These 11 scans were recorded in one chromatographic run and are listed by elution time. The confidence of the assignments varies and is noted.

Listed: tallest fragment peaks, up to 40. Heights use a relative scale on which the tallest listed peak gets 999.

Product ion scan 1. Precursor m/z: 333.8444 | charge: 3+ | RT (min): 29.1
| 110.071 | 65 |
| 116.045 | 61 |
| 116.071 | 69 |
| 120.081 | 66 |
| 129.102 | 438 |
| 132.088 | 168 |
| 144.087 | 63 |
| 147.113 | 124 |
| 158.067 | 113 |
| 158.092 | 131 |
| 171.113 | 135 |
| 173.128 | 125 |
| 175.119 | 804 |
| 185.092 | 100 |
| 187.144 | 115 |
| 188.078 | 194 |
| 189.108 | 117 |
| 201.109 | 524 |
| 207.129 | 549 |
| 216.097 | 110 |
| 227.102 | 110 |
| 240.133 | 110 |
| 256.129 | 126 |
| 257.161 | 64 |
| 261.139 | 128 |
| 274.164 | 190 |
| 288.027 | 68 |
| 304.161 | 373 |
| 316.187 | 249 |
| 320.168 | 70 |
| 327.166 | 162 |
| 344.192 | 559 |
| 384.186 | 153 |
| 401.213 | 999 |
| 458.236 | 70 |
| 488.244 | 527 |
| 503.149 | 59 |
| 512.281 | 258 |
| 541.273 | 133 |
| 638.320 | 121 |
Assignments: y1 = 175.12 | y2 = 304.16 | y3 = 401.21 | y3 2+ = 201.11 | y4 = 488.24 | b2 = 257.16 | b3 = 344.19 | b5 = 512.28 | y1-NH3 = 158.09 | y3-NH3 = 384.19 | y5-H2O = 541.27 | y6-H2O = 638.32 | b2-NH3 = 240.13 | b2-H2O 2+ = 120.08 | b3-NH3 = 327.17 | int SP = 185.09 | int QS = 216.10 | int PE = 227.10 | int SPA = 256.13
Match: KQSPASPER [99%]
Chemical formula: C41H70N14O15

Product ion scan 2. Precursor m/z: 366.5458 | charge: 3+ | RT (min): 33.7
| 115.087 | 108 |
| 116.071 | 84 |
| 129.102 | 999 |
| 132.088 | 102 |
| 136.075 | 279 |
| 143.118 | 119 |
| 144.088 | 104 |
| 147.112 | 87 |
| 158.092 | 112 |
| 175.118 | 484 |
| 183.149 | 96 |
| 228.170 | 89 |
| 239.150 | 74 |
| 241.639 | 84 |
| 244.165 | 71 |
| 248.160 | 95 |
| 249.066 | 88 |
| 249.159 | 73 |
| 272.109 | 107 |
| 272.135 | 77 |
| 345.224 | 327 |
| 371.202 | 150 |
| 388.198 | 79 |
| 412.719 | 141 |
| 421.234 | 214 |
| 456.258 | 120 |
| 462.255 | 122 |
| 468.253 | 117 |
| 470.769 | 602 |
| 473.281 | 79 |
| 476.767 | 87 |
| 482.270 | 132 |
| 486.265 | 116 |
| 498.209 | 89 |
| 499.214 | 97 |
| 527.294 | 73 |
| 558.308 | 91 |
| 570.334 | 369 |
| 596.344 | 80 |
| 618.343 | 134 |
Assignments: y1 = 175.12 | y4 = 456.26 | y5 = 527.29 | b5 = 570.33 | y1-NH3 = 158.09
Match: ATLQRAPSPR at M+1 [50%]

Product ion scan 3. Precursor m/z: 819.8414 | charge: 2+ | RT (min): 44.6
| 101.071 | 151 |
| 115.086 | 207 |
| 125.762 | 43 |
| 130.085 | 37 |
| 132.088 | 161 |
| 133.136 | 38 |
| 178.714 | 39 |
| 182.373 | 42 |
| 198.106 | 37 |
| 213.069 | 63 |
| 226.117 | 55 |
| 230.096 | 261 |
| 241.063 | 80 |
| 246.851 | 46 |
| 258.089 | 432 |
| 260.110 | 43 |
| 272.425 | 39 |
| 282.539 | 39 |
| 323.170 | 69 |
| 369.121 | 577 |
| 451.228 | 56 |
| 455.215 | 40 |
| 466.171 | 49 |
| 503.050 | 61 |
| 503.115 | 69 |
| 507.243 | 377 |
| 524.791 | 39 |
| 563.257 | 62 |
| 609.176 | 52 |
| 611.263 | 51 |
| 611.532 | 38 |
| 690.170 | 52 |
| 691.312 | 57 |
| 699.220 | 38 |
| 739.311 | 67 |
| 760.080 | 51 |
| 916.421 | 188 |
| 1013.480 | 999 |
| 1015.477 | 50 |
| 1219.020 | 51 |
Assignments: y4 = 563.26 | y5 = 691.31 | y7 = 916.42 | y8 = 1013.48 | y8 2+ = 507.24 | b2 = 241.06 | b3 = 369.12 | b4 = 466.17 | y1-NH3 = 130.09 | b5-NH3 = 609.18 | a2 = 213.07 | int PQ = 226.12 | int PC(+57.02)-CO = 230.10 | int PC(+57.02) = 258.09 | int PQP = 323.17 | int PPQQ = 451.23 | int PPQQC(+57.02)Q = 739.31 | imm(Q) = 101.07
Match: C(+39.99)PQPC(+57.02)PPQQC(+57.02)QQK [75%]

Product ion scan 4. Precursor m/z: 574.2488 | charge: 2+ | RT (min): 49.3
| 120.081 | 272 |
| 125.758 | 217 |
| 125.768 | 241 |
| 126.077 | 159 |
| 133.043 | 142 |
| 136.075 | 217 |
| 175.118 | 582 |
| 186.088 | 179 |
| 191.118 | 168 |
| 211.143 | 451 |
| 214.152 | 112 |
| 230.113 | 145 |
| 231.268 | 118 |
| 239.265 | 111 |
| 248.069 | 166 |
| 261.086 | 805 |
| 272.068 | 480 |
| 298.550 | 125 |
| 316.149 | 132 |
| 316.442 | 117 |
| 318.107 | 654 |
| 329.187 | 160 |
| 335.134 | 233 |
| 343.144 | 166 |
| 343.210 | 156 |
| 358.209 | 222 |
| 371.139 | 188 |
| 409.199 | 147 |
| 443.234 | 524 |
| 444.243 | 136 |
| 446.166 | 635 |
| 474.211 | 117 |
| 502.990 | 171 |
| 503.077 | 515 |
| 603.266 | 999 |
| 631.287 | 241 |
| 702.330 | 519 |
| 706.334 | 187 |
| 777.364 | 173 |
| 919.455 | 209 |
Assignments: y1 = 175.12 | y5 = 443.23 | y6 = 603.27 | y7 = 702.33 | b2 = 261.09 | b3 = 318.11 | b4 = 446.17 | int GQ = 186.09 | imm(C(cam)) = 133.04 | imm(Y) = 136.08
Match: YN(-17.03)GQVC(+57.02)GGPGR [65%]; YNGQ(-17.03)VC(+57.02)GGPGR [10%]
The fragments leave the site open.

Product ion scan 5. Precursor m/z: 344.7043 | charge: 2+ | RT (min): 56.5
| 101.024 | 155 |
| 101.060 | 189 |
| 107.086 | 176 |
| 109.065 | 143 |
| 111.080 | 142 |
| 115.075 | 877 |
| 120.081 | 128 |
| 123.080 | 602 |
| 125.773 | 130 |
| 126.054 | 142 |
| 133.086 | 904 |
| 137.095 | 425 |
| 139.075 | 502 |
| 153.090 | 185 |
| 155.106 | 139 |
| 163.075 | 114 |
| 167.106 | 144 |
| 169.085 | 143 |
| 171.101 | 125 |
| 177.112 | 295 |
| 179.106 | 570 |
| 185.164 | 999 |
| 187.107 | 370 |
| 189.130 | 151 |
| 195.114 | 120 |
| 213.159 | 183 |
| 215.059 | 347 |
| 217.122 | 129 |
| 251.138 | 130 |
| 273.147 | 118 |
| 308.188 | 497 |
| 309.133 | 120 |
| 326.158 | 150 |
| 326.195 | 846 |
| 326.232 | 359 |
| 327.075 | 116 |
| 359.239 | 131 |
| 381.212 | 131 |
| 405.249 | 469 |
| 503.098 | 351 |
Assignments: y2 = 187.11 | y4 = 381.21 | b4 = 405.25
Match: IPPPPPA [40%]

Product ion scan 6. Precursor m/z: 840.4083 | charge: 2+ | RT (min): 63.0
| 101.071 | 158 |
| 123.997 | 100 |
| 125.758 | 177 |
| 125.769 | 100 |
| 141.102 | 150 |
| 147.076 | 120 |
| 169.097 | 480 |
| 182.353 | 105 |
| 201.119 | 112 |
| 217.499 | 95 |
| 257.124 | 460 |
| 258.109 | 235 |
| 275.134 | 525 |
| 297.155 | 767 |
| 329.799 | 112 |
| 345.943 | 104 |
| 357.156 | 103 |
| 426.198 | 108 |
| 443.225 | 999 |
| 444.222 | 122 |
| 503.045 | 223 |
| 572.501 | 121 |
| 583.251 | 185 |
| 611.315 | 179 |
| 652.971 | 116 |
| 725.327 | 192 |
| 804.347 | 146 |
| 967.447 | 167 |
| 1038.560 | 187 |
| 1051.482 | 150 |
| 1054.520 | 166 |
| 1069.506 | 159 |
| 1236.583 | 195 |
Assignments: -
Match: no confident match

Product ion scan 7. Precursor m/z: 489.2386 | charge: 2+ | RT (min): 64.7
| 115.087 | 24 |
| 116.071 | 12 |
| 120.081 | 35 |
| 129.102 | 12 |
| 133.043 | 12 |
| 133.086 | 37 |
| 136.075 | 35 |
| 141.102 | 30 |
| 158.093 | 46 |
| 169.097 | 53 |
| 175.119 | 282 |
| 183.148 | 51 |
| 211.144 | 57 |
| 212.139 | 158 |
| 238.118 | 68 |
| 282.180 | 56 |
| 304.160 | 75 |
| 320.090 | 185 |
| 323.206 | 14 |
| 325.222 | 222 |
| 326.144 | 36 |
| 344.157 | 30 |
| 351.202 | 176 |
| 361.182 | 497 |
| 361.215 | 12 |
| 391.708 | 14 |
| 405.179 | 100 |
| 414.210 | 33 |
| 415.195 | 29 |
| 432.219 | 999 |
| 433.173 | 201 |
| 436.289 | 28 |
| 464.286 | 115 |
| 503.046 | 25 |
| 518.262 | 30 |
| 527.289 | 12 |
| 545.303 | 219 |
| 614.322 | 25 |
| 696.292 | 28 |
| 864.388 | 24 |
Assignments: y1 = 175.12 | y2 = 304.16 | y3 = 361.18 | y4 = 432.22 | y5 = 545.30 | y6 = 696.29 | y8 = 864.39 | b2 = 211.14 | b3 = 282.18 | b4 = 433.17 | y1-NH3 = 158.09 | y3-NH3 = 344.16 | y4-H2O = 414.21 | y4-NH3 = 415.20 | y5-H2O = 527.29 | a2 = 183.15 | a4 = 405.18 | int PA-CO = 141.10 | int PA = 169.10 | int PAC(+47.98) = 320.09
Match: IPAC(+47.98)IAGER [90%]
Chemical formula: C39H68N12O15S

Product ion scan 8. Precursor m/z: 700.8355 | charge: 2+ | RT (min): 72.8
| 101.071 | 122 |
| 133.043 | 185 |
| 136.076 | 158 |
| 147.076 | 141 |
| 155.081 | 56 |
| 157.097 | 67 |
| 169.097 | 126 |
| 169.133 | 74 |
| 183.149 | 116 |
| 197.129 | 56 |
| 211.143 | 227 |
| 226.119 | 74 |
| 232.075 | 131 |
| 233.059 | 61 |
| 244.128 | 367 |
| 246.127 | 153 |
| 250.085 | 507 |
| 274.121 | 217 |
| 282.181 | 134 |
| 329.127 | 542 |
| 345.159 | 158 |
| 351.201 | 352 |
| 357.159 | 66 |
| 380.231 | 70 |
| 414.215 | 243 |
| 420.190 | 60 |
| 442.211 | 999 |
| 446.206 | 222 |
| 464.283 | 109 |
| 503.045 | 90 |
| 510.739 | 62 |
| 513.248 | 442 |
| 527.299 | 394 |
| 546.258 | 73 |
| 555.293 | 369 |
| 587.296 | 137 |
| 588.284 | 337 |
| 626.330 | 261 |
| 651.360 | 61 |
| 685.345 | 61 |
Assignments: y2 = 250.09 | y4 = 446.21 | y7 = 685.35 | b6 = 588.28 | y2-H2O = 232.08 | b5-H2O = 513.25 | imm(Q) = 101.07 | imm(C(cam)) = 133.04
Match: LSC(+57.02)IGGQAPAPVC(+57.02)A [70%]

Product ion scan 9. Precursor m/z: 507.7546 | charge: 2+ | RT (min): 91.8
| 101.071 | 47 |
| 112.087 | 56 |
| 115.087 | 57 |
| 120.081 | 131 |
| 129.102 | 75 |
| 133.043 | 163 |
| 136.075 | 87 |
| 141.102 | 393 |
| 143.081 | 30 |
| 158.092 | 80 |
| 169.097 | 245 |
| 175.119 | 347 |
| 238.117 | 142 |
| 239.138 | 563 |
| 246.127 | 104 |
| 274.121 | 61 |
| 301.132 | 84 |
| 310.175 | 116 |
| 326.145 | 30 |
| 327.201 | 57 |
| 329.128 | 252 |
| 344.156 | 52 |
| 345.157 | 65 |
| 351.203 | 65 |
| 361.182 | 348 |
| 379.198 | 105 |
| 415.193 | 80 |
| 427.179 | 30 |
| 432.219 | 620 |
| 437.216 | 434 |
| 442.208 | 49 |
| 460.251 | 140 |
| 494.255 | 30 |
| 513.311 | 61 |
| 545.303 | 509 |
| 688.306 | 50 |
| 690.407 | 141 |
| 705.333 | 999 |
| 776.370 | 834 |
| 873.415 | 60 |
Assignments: y1 = 175.12 | y3 = 361.18 | y4 = 432.22 | y5 = 545.30 | y6 = 705.33 | y7 = 776.37 | y8 = 873.42 | y8 2+ = 437.22 | b2 = 239.14 | b3 = 310.18 | y1-NH3 = 158.09 | y3-NH3 = 344.16 | y4-NH3 = 415.19 | y6-NH3 = 688.31 | int PA-CO = 141.10 | int PA = 169.10 | int C(+57.02)I-CO = 246.13 | int C(+57.02)I = 274.12 | int PAC(+57.02) = 329.13 | int AC(+57.02)I = 345.16 | int PAC(+57.02)I = 442.21 | imm(R-NH3) = 112.09 | imm(C(cam)) = 133.04
Match: (+27.99)-IPAC(+57.02)IAGER [85%]
Chemical formula: C42H71N13O14S

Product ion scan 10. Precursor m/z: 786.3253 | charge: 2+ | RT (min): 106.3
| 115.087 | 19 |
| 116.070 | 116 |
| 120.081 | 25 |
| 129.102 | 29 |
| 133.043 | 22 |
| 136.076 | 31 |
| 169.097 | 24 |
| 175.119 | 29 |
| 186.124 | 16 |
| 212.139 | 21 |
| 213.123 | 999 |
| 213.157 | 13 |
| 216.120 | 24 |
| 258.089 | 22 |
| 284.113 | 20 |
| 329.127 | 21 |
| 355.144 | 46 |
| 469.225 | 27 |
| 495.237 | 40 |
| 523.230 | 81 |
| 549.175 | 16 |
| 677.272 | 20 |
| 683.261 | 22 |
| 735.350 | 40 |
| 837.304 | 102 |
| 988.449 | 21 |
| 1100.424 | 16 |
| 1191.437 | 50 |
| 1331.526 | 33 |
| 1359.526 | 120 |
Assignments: y1 = 116.07 | y2 = 213.12 | y7 = 735.35 | b5 = 677.27 | b6 = 837.30 | b9 = 1191.44 | b11 = 1359.53 | a11 = 1331.53 | int PA = 169.10 | int C(+57.02)P = 258.09 | int C(+57.02)PA = 329.13 | int C(+57.02)PP = 355.14 | int PPC(+57.02)PA = 523.23 | int C(+57.02)C(+57.02)VE = 549.18 | imm(C(cam)) = 133.04
Match: KC(+57.02)C(+57.02)VEC(+57.02)PPC(+57.02)PAPP [90%]
Chemical formula: C64H102N18O20S4

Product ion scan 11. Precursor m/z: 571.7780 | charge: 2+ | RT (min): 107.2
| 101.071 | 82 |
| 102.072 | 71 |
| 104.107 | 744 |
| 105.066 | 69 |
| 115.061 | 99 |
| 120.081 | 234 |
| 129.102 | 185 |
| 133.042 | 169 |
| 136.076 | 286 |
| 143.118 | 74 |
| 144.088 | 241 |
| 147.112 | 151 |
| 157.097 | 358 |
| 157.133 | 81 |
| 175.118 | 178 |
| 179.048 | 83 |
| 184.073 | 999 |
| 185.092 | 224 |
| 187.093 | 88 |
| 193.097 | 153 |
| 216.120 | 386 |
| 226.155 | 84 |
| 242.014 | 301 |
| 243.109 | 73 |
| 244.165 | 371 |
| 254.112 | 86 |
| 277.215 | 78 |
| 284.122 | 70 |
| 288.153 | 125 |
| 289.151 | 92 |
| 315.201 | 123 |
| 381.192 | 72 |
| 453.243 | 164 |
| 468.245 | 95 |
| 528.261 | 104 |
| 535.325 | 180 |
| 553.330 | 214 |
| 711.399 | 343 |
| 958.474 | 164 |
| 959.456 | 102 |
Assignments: y1 = 147.11 | y2 = 244.17 | y3 = 315.20 | y7 = 711.40 | y10 2+ = 528.26 | b2 = 185.09 | y1-H2O = 129.10 | y2-H2O = 226.16 | b3-H2O = 254.11 | a2 = 157.10 | int PDA = 284.12 | int PDALA = 468.25 | imm(C(cam)) = 133.04
Match: SPSC(+57.02)PDALAPK [99%]
Chemical formula: C48H79N13O17S

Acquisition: Organisms in this study: Mycobacterium tuberculosis and Homo sapiens. Recorded for this sample: extract: FASP tryptic digest. Peptides were generated by digestion with trypsin. Peptides were fragmented with HCD and the spectra were recorded on Q Exactive.